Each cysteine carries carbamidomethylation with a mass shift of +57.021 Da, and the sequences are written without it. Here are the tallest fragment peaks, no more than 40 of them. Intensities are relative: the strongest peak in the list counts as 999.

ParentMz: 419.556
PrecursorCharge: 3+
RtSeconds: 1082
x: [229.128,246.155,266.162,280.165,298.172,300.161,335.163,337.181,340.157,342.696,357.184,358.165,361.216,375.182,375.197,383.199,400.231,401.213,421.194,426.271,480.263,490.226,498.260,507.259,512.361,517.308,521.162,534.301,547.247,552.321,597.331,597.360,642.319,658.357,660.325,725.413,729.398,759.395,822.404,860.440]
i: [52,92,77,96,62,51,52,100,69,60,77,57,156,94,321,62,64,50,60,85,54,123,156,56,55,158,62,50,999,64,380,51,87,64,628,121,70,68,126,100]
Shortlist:
- NGKPTVLGDEAR	confident
Modifications: none; Formula: C52H89N17O19; Monoisotopic mass: 1255.6521 Da; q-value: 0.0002; Protein match: Intermediate filament-like cell shape determinant creS (creS, A0A0H3CD98); Protein positions: 13-24; Neutral mass: 1255.646 Da
Assigned peaks: 229.128 [y(2)-NH3]; 246.155 [y(2)]; 280.165 [int(PTV-H2O)]; 298.172 [int(PTV)]; 300.161 [b(3)]; 357.184 [y(3)-H2O]; 358.165 [y(3)-NH3]; 375.197 [y(3)]; 426.271 [int(KPTV)]; 480.263 [b(5)-H2O]; 490.226 [y(4)]; 498.260 [b(5)]; 534.301 [y(10)-H2O²⁺]; 547.247 [y(5)]; 597.331 [b(6)]; 642.319 [y(6)-H2O]; 660.325 [y(6)]; 759.395 [y(7)]; 860.440 [y(8)]

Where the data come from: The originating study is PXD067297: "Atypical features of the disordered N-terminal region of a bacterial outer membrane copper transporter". Sampled organism(s): Caulobacter vibrioides NA1000. Experimental condition: strain: NA1000; medium: PYE. Proteolysis: trypsin. The experiment used timsTOF Pro as its mass spectrometer.